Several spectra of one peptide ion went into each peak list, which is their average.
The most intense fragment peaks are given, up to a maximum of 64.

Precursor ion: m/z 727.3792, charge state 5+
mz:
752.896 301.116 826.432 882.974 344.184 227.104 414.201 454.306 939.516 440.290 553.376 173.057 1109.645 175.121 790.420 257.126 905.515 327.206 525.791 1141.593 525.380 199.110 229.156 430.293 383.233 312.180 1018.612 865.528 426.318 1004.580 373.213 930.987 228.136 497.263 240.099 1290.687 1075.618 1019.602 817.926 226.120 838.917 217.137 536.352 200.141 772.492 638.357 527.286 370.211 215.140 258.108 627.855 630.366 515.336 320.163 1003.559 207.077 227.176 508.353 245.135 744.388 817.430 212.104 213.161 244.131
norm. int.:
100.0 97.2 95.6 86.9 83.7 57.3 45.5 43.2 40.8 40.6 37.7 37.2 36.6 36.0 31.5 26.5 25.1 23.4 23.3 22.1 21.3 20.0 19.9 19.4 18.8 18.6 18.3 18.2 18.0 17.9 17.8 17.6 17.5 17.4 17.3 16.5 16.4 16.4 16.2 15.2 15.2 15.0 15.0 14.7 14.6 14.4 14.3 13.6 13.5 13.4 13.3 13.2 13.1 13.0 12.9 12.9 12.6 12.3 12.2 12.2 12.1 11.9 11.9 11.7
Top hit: LGEATHREDLVQQSLYRLELIDPN(deam)NPDVVAAR - 30%; alternatively LGEATHREDLVQQSLYRLELIDPNN(deam)PDVVAAR - 30%
Assignments for the leading candidate: {"y1": 175.12, "y5": 515.34, "y6": 630.37, "b22++": 1290.69}

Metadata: Derived from Escherichia coli. The data were collected using HCD fragmentation.